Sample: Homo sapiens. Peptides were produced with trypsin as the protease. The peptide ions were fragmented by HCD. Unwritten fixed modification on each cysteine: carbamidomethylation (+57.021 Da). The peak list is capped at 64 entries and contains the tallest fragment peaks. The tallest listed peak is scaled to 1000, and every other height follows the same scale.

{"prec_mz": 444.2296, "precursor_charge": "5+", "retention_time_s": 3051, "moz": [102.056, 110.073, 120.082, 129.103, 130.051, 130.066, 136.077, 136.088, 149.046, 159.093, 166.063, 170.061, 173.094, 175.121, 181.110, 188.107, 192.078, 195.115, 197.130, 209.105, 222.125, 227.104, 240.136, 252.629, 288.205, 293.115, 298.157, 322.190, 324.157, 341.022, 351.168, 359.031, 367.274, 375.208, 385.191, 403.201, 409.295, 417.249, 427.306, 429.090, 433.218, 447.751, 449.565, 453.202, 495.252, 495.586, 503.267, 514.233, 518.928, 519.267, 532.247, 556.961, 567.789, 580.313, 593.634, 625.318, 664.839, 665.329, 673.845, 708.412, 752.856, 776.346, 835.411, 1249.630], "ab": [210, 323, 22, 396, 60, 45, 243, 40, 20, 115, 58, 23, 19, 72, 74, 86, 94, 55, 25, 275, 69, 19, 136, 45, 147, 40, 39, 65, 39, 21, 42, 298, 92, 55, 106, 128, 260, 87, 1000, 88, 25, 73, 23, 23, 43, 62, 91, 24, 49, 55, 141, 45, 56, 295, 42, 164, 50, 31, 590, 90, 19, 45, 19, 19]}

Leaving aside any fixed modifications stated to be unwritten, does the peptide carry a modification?
The answer is no.

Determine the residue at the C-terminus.
Arginine, R.

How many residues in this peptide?
17 residues long.

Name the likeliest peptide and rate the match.
EKYELAHPPEEWKYELR (confidence 0.99)

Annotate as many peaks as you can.
y(1) 175.12
y(2) 288.21
y(3) 417.25
y(4) 580.31
y(5) 708.41
y(6)++ 447.75
y(9) 1249.63
y(9)++ 625.32
y(10)++ 673.85
y(10)+++ 449.57
y(11)+++ 495.25
y(12)+++ 518.93
y(7)-H2O++ 503.27
y(8)-H2O++ 567.79
y(10)-H2O++ 664.84
y(10)-NH3++ 665.33
b(2)-H2O 240.14
b(3)-H2O 403.20
b(4)-H2O 532.25
a(1) 102.06
int(AH-CO) 181.11
int(PP) 195.12
int(AH) 209.11
int(PE) 227.10
int(YE) 293.12
int(LAH) 322.19
int(PPE) 324.16
int(PPEE) 453.20
imm. H 110.07
imm. Y 136.08
imm. W 159.09
y(11)+++ isotope 495.59
y(12)+++ isotope 519.27